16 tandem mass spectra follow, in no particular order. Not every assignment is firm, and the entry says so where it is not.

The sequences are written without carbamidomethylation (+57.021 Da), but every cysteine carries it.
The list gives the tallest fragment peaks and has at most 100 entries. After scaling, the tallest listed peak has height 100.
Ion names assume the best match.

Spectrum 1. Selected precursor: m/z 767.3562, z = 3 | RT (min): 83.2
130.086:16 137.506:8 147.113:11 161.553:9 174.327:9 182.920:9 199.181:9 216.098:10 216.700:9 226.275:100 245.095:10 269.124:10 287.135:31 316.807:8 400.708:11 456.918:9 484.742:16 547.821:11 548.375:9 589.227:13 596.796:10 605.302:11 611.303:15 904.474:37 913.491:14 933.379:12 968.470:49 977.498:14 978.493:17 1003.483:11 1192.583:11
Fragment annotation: 130.086 (y1-NH3) | 147.113 (y1) | 269.124 (b3-H2O) | 287.135 (b3) | 484.742 (y8++) | 589.227 (internal-PMGSTD) | 611.303 (y5) | 904.474 (y8-CH4SO) | 968.470 (y8)
Suggested sequence: ASQIPMGSTDCALPM[+15.9949]IYATEK (confidence 60%)
Measured neutral mass: 2299.047 Da

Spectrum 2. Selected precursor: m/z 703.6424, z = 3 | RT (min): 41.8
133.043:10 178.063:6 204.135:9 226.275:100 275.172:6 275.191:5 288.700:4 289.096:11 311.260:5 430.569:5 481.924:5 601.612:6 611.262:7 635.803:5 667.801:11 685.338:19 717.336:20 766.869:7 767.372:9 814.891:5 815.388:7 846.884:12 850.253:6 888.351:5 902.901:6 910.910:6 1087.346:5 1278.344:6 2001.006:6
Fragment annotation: 133.043 (immonium C(cam)) | 204.135 (y2) | 275.172 (y3) | 289.096 (b3) | 611.262 (y12++) | 635.803 (y13-CH4SO++) | 667.801 (y13++) | 685.338 (y14-CH4SO++) | 717.336 (y14++) | 766.869 (y15++) | 767.372 (y15++ isotope) | 814.891 (y16-CH4SO++) | 815.388 (y16-CH4SO++ isotope) | 846.884 (y16++) | 910.910 (y17++)
Suggested sequence: AGCQCVVLSDRPDGGM[+15.9949]DAGK (confidence 90%)
Error: -1.5 ppm; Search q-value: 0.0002; Measured neutral mass: 2107.905 Da; Order not shown by the fragments: A1-C3, S9-D17, G19-K20

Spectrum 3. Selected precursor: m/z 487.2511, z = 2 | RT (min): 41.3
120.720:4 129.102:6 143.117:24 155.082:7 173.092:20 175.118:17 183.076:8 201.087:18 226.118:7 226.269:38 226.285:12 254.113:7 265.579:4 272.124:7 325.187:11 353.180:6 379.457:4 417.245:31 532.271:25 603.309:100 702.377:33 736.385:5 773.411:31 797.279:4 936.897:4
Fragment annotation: 173.092 (a2) | 175.118 (y1) | 183.076 (b2-H2O) | 201.087 (b2) | 254.113 (b3-H2O) | 272.124 (b3) | 353.180 (b4-H2O) | 417.245 (y3) | 532.271 (y4) | 603.309 (y5) | 702.377 (y6) | 773.411 (y7)
Suggested sequence: EAAVADLER (confidence 99%)
Error: +0.0 ppm; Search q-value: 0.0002; Measured neutral mass: 972.488 Da; Order not shown by the fragments: E1-A2, L7-E8

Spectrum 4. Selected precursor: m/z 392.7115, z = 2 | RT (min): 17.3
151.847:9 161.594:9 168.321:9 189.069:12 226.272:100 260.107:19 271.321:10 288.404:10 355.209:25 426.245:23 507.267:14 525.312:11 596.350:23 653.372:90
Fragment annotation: 189.069 (b2) | 260.107 (b3) | 355.209 (y3) | 426.245 (y4) | 525.312 (y5) | 596.350 (y6) | 653.372 (y7)
Suggested sequence: MGAVAHAK (confidence 99%)
Error: +2.9 ppm; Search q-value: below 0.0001; Measured neutral mass: 783.408 Da; Order not shown by the fragments: H6-K8

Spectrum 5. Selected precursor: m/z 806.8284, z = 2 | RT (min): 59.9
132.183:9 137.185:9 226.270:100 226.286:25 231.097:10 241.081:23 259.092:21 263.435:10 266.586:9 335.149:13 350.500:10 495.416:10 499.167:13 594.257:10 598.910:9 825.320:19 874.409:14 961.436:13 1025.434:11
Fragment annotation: 231.097 (a2) | 241.081 (b2-H2O) | 259.092 (b2) | 335.149 (y2) | 499.167 (b4-H2O) | 825.320 (y6) | 874.409 (y7-CH4SO) | 961.436 (y8-CH4SO) | 1025.434 (y8)
Suggested sequence: EEEEASIDM[+15.9949]LDCR (confidence 90%)
Error: +1.9 ppm; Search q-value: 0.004; Measured neutral mass: 1611.642 Da; Order not shown by the fragments: E3-A5, S6-I7, D8-D11, C12-R13

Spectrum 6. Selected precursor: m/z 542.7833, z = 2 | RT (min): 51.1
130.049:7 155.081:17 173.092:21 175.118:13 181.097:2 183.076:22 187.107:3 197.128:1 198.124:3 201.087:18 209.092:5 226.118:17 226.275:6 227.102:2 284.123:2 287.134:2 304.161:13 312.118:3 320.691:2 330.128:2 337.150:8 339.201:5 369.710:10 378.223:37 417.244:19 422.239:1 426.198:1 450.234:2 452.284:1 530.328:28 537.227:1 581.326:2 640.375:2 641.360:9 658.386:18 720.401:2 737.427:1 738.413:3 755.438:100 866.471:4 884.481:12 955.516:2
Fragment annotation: 173.092 (a2) | 175.118 (y1) | 183.076 (b2-H2O) | 198.124 (internal-PQ-CO) | 201.087 (b2) | 209.092 (internal-EP-H2O) | 226.118 (internal-PQ) | 227.102 (internal-EP) | 287.134 (y2-NH3) | 304.161 (y2) | 312.118 (b3-H2O) | 320.691 (y5-H2O++) | 330.128 (b3) | 339.201 (internal-PQL) | 369.710 (y6-NH3++) | 378.223 (y6++) | 417.244 (y3) | 426.198 (internal-AEPQ) | 452.284 (internal-PQLL) | 530.328 (y4) | 537.227 (b5-H2O) | 581.326 (internal-PQLLE) | 640.375 (y5-H2O) | 641.360 (y5-NH3) | 658.386 (y5) | 737.427 (y6-H2O) | 738.413 (y6-NH3) | 755.438 (y6) | 866.471 (y7-H2O) | 884.481 (y7) | 955.516 (y8)
Suggested sequence: EAEPQLLER (confidence 99%)
Error: -3.7 ppm; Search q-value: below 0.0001; Measured neutral mass: 1083.552 Da; Order not shown by the fragments: none

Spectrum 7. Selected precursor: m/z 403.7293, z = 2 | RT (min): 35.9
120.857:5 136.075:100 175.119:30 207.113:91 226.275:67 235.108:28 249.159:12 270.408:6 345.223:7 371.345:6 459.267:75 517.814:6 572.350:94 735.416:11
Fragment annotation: 136.075 (immonium Y) | 175.119 (y1) | 207.113 (a2) | 235.108 (b2) | 345.223 (y3) | 459.267 (y4) | 572.350 (y5) | 735.416 (y6)
Suggested sequence: AYINAVR (confidence 99%)
Error: -0.7 ppm; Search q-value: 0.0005; Measured neutral mass: 805.444 Da; Order not shown by the fragments: A5-V6

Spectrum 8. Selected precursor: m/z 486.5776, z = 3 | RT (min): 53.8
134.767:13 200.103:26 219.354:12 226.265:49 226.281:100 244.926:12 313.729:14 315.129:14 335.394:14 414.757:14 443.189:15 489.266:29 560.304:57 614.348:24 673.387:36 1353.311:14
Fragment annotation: 200.103 (b2) | 315.129 (internal-AEN) | 443.189 (b5) | 489.266 (y4) | 560.304 (y5) | 673.387 (y6)
Suggested sequence: AQAGDVDGAIAENVK (confidence 90%)
Error: -3.3 ppm; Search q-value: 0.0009; Measured neutral mass: 1456.711 Da; Order not shown by the fragments: A1-Q2, A3-D5, V6-A9, E12-K15

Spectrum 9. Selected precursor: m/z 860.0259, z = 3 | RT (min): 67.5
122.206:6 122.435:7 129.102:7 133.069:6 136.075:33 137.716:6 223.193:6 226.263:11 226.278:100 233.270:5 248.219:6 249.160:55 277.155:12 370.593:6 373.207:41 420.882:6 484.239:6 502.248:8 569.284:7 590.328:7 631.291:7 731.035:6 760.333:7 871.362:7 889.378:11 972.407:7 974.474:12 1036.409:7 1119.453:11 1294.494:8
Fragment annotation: 129.102 (y1-H2O) | 136.075 (immonium Y) | 249.160 (a2) | 277.155 (b2) | 373.207 (y3) | 484.239 (y4-H2O) | 502.248 (y4) | 631.291 (y5) | 760.333 (y6) | 871.362 (y7-H2O) | 889.378 (y7) | 972.407 (y8-CH4SO) | 974.474 (b9) | 1036.409 (y8) | 1294.494 (y10)
Suggested sequence: YIFGGHVAEYM[+15.9949]EEM[+15.9949]EEEEPEK (confidence 90%)
Error: -0.2 ppm; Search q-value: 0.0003; Measured neutral mass: 2577.056 Da; Order not shown by the fragments: Y1-I2, F3-E9, Y10-M11, P19-K21

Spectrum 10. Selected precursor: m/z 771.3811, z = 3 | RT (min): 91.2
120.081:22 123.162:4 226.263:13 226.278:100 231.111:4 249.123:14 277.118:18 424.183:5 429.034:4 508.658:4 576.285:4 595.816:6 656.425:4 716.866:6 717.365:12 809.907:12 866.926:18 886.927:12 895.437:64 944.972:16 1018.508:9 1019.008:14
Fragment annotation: 120.081 (immonium F) | 249.123 (a2) | 277.118 (b2) | 424.183 (b3) | 595.816 (y11++) | 716.866 (y13++) | 809.907 (y14++) | 866.926 (y15++) | 886.927 (y16-NH3++) | 895.437 (y16++) | 944.972 (y17++) | 1018.508 (y18++) | 1019.008 (y18++ isotope)
Suggested sequence: EFFVGNWNQSGFLAEGRPTR (confidence 90%)
Error: +3.5 ppm; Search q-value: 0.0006; Measured neutral mass: 2311.121 Da; Order not shown by the fragments: E1-F2, N8-Q9, S10-R20

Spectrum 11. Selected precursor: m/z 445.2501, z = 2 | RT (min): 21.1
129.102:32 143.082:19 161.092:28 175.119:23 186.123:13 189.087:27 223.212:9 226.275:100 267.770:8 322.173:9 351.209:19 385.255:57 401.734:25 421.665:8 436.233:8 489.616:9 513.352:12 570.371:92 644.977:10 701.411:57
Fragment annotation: 161.092 (a2) | 175.119 (y1) | 186.123 (internal-GK) | 189.087 (b2) | 351.209 (y6++) | 385.255 (y3) | 401.734 (y7++) | 513.352 (y4) | 570.371 (y5) | 701.411 (y6)
Suggested sequence: STMGKPIR (confidence 99%)
Error: +0.6 ppm; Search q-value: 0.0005; Measured neutral mass: 888.486 Da; Order not shown by the fragments: P6-I7

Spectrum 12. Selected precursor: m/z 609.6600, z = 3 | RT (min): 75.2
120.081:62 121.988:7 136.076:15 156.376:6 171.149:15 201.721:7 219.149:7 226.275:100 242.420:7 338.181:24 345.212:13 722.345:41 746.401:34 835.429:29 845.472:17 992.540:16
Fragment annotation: 120.081 (immonium F) | 345.212 (y3) | 722.345 (b7) | 746.401 (y7) | 835.429 (b8) | 845.472 (y8) | 992.540 (y9)
Suggested sequence: HVGEADIIFVSVNTPTK (confidence 90%)
Error: +0.4 ppm; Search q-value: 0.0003; Measured neutral mass: 1825.958 Da; Order not shown by the fragments: H1-I7, S11-T14, P15-K17

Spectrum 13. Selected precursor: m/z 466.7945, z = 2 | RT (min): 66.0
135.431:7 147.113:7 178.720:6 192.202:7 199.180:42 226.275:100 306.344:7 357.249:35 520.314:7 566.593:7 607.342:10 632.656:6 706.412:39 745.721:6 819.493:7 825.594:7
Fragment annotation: 147.113 (y1) | 199.180 (a2) | 357.249 (y3) | 520.314 (y4) | 607.342 (y5) | 706.412 (y6) | 819.493 (y7)
Suggested sequence: LIVSYPIK (confidence 99%)
Error: +0.2 ppm; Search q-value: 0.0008; Measured neutral mass: 931.574 Da; Order not shown by the fragments: P6-I7

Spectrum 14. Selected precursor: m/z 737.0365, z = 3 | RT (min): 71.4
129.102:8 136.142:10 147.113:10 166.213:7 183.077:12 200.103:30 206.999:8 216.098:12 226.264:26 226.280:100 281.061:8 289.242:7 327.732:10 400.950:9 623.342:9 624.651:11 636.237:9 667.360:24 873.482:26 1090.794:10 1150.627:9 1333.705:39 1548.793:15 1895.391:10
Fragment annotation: 129.102 (y1-H2O) | 147.113 (y1) | 183.077 (b2-NH3) | 200.103 (b2) | 623.342 (y5) | 667.360 (y11++) | 873.482 (y7) | 1333.705 (y11) | 1548.793 (y13)
Suggested sequence: AQNTM[+15.9949]VSQPSYIHIYLAEK (confidence 90%)
Error: -0.4 ppm; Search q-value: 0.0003; Measured neutral mass: 2208.088 Da; Order not shown by the fragments: A1-Q2, N3-V6, S7-Q8, P9-I12, H13-I14, Y15-E18

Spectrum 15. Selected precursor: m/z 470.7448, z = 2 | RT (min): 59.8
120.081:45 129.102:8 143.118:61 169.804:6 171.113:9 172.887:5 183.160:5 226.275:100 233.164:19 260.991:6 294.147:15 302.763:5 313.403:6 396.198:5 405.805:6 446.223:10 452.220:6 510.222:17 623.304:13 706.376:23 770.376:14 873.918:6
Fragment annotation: 120.081 (immonium F) | 129.102 (y1-H2O) | 143.118 (a2) | 171.113 (b2) | 294.147 (y2) | 446.223 (y4-CH4SO) | 510.222 (y4) | 623.304 (y5) | 706.376 (y6-CH4SO) | 770.376 (y6)
Suggested sequence: GIFLTDM[+15.9949]K (confidence 99%)
Error: +1.6 ppm; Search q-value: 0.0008; Measured neutral mass: 939.475 Da; Order not shown by the fragments: G1-I2, T5-D6, M7-K8

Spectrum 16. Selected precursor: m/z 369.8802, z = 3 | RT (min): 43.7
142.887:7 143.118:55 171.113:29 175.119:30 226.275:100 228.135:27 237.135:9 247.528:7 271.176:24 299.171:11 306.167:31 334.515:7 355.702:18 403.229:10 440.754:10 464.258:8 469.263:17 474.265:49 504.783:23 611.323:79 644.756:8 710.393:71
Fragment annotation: 143.118 (a2) | 171.113 (b2) | 175.119 (y1) | 228.135 (b3) | 237.135 (internal-VH) | 299.171 (internal-AGGI) | 306.167 (y5++) | 355.702 (y6++) | 403.229 (y3) | 440.754 (y8++) | 469.263 (y9++) | 474.265 (y4) | 504.783 (y10++) | 611.323 (y5) | 710.393 (y6)
Suggested sequence: VAGGIVHALDR (confidence 99%)
Error: -0.8 ppm; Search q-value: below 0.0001; Measured neutral mass: 1106.619 Da; Order not shown by the fragments: G4-I5, L9-D10

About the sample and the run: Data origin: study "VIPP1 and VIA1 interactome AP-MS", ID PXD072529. The study's record names Synechocystis sp. PCC 6803 and Chlamydomonas reinhardtii. Recorded for this sample: extract: co-immunoprecipitation eluate, in-gel trypsin digest. The protein sample was treated with trypsin for digestion. Frag. method: HCD.